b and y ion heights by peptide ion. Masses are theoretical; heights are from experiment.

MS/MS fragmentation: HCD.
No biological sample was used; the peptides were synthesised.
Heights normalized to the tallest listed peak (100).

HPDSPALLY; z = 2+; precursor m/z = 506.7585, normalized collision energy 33
mz[831.436]=20 "b8+" / mz[718.352]=100 "b7+" / mz[605.268]=53 "b6+" / mz[437.178]=8 "b4+" / mz[350.146]=3 "b3+" / mz[303.138]=1 "b6++" / mz[295.165]=21 "y2+" / mz[267.619]=3 "b5++" / mz[235.119]=22 "b2+" / mz[182.081]=50 "y1+"

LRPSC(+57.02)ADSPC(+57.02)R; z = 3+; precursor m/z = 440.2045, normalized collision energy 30
mz[800.372]=30 "b7+" / mz[705.298]=25 "y6+" / mz[685.345]=13 "b6+" / mz[634.261]=68 "y5+" / mz[614.308]=40 "b5+" / mz[519.234]=100 "y4+" / mz[454.277]=21 "b4+" / mz[432.202]=97 "y3+" / mz[343.176]=18 "b6++" / mz[335.150]=12 "y2+" /
mz[307.658]=20 "b5++" / mz[270.192]=37 "b2+" / mz[260.121]=5 "y4++" / mz[216.605]=36 "y3++" / mz[175.119]=32 "y1+"

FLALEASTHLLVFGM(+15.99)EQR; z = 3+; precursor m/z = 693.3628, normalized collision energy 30
mz[1245.641]=4 "y10+" / mz[1108.582]=13 "y9+" / mz[1083.583]=3 "b10+" / mz[995.498]=20 "y8+" / mz[966.006]=8 "y17++" / mz[909.464]=100 "y16++" / mz[882.414]=23 "y7+" / mz[873.946]=33 "y15++" / mz[817.404]=32 "y14++" / mz[783.345]=31 "y6+" /
mz[752.882]=22 "y13++" / mz[717.364]=3 "y12++" / mz[636.277]=21 "y5+" / mz[623.324]=10 "y10++" / mz[485.753]=4 "b9++" / mz[392.176]=4 "y6++" / mz[332.197]=34 "b3+" / mz[303.178]=7 "y2+" / mz[261.160]=59 "b2+" / mz[175.119]=13 "y1+"

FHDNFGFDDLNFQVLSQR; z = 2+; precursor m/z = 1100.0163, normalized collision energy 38
mz[1914.898]=2 "y16+" / mz[1799.871]=1 "y15+" / mz[1685.828]=3 "y14+" / mz[1538.760]=11 "y13+" / mz[1481.738]=5 "y12+" / mz[1334.670]=10 "y11+" / mz[1322.544]=1 "b11+" / mz[1219.643]=18 "y10+" / mz[1208.501]=1 "b10+" / mz[1104.616]=27 "y9+" /
mz[1095.417]=2 "b9+" / mz[991.532]=11 "y8+" / mz[980.390]=2 "b8+" / mz[877.489]=11 "y7+" / mz[865.363]=2 "b7+" / mz[730.421]=10 "y6+" / mz[718.294]=4 "b6+" / mz[661.273]=7 "b5+" / mz[602.362]=12 "y5+" / mz[514.204]=16 "b4+" /
mz[503.294]=17 "y4+" / mz[400.162]=34 "b3+" / mz[390.210]=17 "y3+" / mz[303.178]=6 "y2+" / mz[285.135]=100 "b2+" / mz[175.119]=18 "y1+"

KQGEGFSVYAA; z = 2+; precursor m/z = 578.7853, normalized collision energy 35
mz[1067.516]=1 "b10+" / mz[996.479]=21 "b9+" / mz[833.415]=88 "b8+" / mz[734.347]=32 "b7+" / mz[657.324]=1 "y6+" / mz[647.315]=13 "b6+" / mz[534.261]=1 "b10++" / mz[500.246]=4 "b5+" / mz[498.743]=1 "b9++" / mz[443.225]=6 "b4+" /
mz[423.224]=1 "y4+" / mz[417.211]=2 "b8++" / mz[367.677]=6 "b7++" / mz[324.161]=17 "b6++" / mz[324.155]=17 "y3+" / mz[314.182]=2 "b3+" / mz[257.161]=4 "b2+" / mz[161.092]=100 "y2+"

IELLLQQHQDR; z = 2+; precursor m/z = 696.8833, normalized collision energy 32
mz[1279.675]=6 "y10+" / mz[1218.648]=1 "b10+" / mz[1150.633]=30 "y9+" / mz[1037.549]=35 "y8+" / mz[975.562]=1 "b8+" / mz[924.465]=77 "y7+" / mz[838.503]=1 "b7+" / mz[811.381]=66 "y6+" / mz[710.445]=2 "b6+" / mz[683.322]=34 "y5+" /
mz[640.341]=13 "y10++" / mz[582.386]=3 "b5+" / mz[575.820]=26 "y9++" / mz[555.263]=31 "y4+" / mz[519.278]=19 "y8++" / mz[469.302]=20 "b4+" / mz[462.736]=18 "y7++" / mz[418.204]=15 "y3+" / mz[406.194]=3 "y6++" / mz[356.218]=76 "b3+" /
mz[290.146]=8 "y2+" / mz[243.134]=100 "b2+" / mz[175.119]=16 "y1+"

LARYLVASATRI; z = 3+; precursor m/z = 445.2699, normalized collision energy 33
mz[874.515]=1 "b8+" / mz[787.482]=7 "b7+" / mz[716.445]=31 "b6+" / mz[618.357]=100 "y6+" / mz[617.377]=79 "b5+" / mz[610.859]=9 "y11++" / mz[601.854]=4 "b11++" / mz[575.341]=6 "y10++" / mz[547.320]=87 "y5+" / mz[504.293]=21 "b4+" /
mz[460.288]=37 "y4+" / mz[389.251]=25 "y3+" / mz[358.726]=1 "b6++" / mz[341.230]=13 "b3+" / mz[309.192]=5 "b5++" / mz[288.203]=2 "y2+" / mz[274.164]=3 "y5++" / mz[252.650]=1 "b4++" / mz[230.648]=1 "y4++" / mz[185.128]=2 "b2+" /
mz[132.102]=1 "y1+"

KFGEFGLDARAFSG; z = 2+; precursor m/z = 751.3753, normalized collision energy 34
mz[1373.648]=59 "y13+" / mz[1226.580]=86 "y12+" / mz[1169.559]=10 "y11+" / mz[1040.516]=51 "y10+" / mz[965.473]=1 "b9+" / mz[894.436]=22 "b8+" / mz[893.448]=44 "y9+" / mz[836.426]=9 "y8+" / mz[779.409]=3 "b7+" / mz[723.342]=18 "y7+" /
mz[713.859]=2 "b13++" / mz[670.343]=4 "b12++" / mz[666.325]=2 "b6+" / mz[609.303]=17 "b5+" / mz[608.315]=100 "y6+" / mz[596.809]=2 "b11++" / mz[561.291]=5 "b10++" / mz[537.278]=5 "y5+" / mz[462.235]=6 "b4+" / mz[333.192]=4 "b3+" /
mz[310.140]=1 "y3+" / mz[276.171]=16 "b2+" / mz[163.071]=4 "y2+"

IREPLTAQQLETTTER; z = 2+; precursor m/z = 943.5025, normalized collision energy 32
mz[1711.886]=32 "b15+" / mz[1616.813]=33 "y14+" / mz[1582.844]=4 "b14+" / mz[1487.770]=73 "y13+" / mz[1481.796]=9 "b13+" / mz[1390.717]=3 "y12+" / mz[1380.748]=9 "b12+" / mz[1279.700]=41 "b11+" / mz[1277.633]=30 "y11+" / mz[1176.585]=25 "y10+" /
mz[1150.658]=13 "b10+" / mz[1105.548]=17 "y9+" / mz[1037.574]=15 "b9+" / mz[977.490]=16 "y8+" / mz[909.515]=16 "b8+" / mz[886.961]=9 "y15++" / mz[856.447]=3 "b15++" / mz[849.431]=19 "y7+" / mz[808.910]=3 "y14++" / mz[781.457]=9 "b7+" /
mz[744.389]=27 "y13++" / mz[736.347]=13 "y6+" / mz[710.420]=9 "b6+" / mz[640.354]=3 "b11++" / mz[609.372]=13 "b5+" / mz[607.305]=59 "y5+" / mz[575.833]=4 "b10++" / mz[519.291]=7 "b9++" / mz[506.257]=11 "y4+" / mz[455.261]=3 "b8++" /
mz[405.209]=13 "y3+" / mz[399.235]=57 "b3+" / mz[304.162]=9 "y2+" / mz[270.192]=32 "b2+" / mz[175.119]=100 "y1+"

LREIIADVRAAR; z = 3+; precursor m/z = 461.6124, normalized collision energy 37
mz[811.467]=31 "b7+" / mz[696.440]=2 "b6+" / mz[625.403]=4 "b5+" / mz[557.322]=6 "y10++" / mz[512.319]=4 "b4+" / mz[492.801]=3 "y9++" / mz[399.235]=4 "b3+" / mz[317.193]=8 "y3+" / mz[286.685]=100 "y5++" / mz[270.192]=3 "b2+" /
mz[246.156]=1 "y2+" / mz[175.119]=28 "y1+"

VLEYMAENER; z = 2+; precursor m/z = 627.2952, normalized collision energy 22
mz[1154.515]=6 "y9+" / mz[1079.471]=1 "b9+" / mz[1041.431]=85 "y8+" / mz[950.429]=1 "b8+" / mz[912.388]=64 "y7+" / mz[836.386]=5 "b7+" / mz[749.325]=52 "y6+" / mz[707.343]=6 "b6+" / mz[636.306]=12 "b5+" / mz[618.284]=100 "y5+" /
mz[577.761]=13 "y9++" / mz[547.247]=25 "y4+" / mz[521.219]=13 "y8++" / mz[505.266]=13 "b4+" / mz[456.698]=3 "y7++" / mz[418.204]=13 "y3+" / mz[375.166]=3 "y6++" / mz[342.202]=42 "b3+" / mz[309.646]=1 "y5++" / mz[304.162]=4 "y2+" /
mz[213.160]=79 "b2+" / mz[175.119]=3 "y1+"

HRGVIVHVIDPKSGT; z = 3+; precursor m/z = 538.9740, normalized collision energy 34
mz[1126.648]=6 "b10+" / mz[1011.621]=2 "b9+" / mz[953.505]=1 "y9+" / mz[898.537]=2 "b8+" / mz[816.446]=5 "y8+" / mz[799.469]=10 "b7+" / mz[719.917]=1 "b13++" / mz[717.378]=7 "y7+" / mz[676.401]=2 "b12++" / mz[662.410]=73 "b6+" /
mz[661.377]=1 "y13++" / mz[612.354]=2 "b11++" / mz[604.294]=5 "y6+" / mz[563.828]=49 "b10++" / mz[563.341]=18 "b5+" / mz[506.314]=5 "b9++" / mz[489.267]=71 "y5+" / mz[477.256]=5 "y9++" / mz[449.772]=30 "b8++" / mz[400.238]=100 "b7++" /
mz[392.214]=7 "y4+" / mz[331.708]=9 "b6++" / mz[294.167]=3 "b2+" / mz[282.174]=6 "b5++" / mz[264.119]=1 "y3+" / mz[225.632]=1 "b4++" / mz[177.087]=3 "y2+" / mz[120.066]=6 "y1+"

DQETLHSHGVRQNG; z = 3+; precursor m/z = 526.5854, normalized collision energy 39
mz[991.482]=26 "y9+" / mz[854.423]=84 "y8+" / mz[767.391]=65 "y7+" / mz[667.832]=33 "y12++" / mz[630.332]=100 "y6+" / mz[603.310]=31 "y11++" / mz[496.244]=68 "y9++" / mz[474.242]=16 "y4+" / mz[427.715]=21 "y8++" / mz[384.199]=22 "y7++" /
mz[244.093]=55 "b2+"

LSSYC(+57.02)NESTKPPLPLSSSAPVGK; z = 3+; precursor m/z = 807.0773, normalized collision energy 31
mz[1477.699]=7 "b13+" / mz[1377.810]=4 "y14+" / mz[1249.715]=64 "y13+" / mz[1153.570]=14 "y22++" / mz[1152.662]=15 "y12+" / mz[1110.054]=15 "y21++" / mz[1066.538]=13 "y20++" / mz[985.007]=29 "y19++" / mz[942.525]=100 "y10+" / mz[904.991]=21 "y18++" /
mz[854.335]=5 "b7+" / mz[847.970]=11 "y17++" / mz[845.473]=15 "y9+" / mz[783.448]=21 "y16++" / mz[739.932]=5 "y15++" / mz[732.389]=50 "y8+" / mz[689.409]=13 "y14++" / mz[682.811]=4 "b12++" / mz[645.357]=16 "y7+" / mz[634.285]=5 "b11++" /
mz[625.361]=78 "y13++" / mz[558.325]=10 "y6+" / mz[528.308]=3 "y11++" / mz[471.766]=47 "y10++" / mz[471.293]=10 "y5+" / mz[451.219]=4 "b4+" / mz[400.255]=66 "y4+" / mz[303.203]=2 "y3+" / mz[288.155]=7 "b3+" / mz[204.134]=25 "y2+" /
mz[201.123]=27 "b2+" / mz[147.113]=9 "y1+"